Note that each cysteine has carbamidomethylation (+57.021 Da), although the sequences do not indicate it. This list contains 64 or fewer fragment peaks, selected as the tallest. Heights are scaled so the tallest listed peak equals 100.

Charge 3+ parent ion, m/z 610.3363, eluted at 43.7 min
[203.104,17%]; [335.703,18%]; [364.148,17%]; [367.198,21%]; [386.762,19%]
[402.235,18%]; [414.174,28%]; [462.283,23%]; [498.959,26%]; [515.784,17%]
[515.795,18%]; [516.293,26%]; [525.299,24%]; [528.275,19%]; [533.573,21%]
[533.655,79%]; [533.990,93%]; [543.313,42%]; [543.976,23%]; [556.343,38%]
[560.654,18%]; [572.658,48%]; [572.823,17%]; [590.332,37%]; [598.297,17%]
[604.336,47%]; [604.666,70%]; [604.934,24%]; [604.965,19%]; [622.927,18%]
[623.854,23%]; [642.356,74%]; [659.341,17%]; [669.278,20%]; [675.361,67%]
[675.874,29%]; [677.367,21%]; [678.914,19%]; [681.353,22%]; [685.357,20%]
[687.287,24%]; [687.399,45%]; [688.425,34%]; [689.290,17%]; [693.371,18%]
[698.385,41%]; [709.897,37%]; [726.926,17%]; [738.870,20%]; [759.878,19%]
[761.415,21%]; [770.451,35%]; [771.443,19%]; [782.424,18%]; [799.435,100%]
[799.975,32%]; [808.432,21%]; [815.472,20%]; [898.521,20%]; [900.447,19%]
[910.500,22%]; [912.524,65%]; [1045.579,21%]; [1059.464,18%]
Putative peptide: DDPKKPVHLTAFIGYK 0.50; DDPKKPVHLTAFLGYK 0.50
These differ only by I and L, which have the same mass.
Measured neutral mass: 1827.987 Da
Interpreted peaks for the first candidate:
- 367.198: y3
- 462.283: internal KPVH
- 515.784: b9++
- 516.293: y9-H2O++
- 525.299: y9++
- 533.655: y14+++
- 533.990: y14+++ 13C
- 604.336: prec-H2O+++
- 604.666: prec-NH3+++
- 675.361: b12++
- 681.353: b6
- 687.399: y12++
- 698.385: y6
- 782.424: y7-NH3
- 799.435: y7
- 799.975: y14++
- 900.447: b8-NH3
- 912.524: y8

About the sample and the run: This sample is of Adineta vaga origin. Sample details: material: whole animal soluble protein extract. Enzyme: trypsin. Note that the instrument was timsTOF Pro.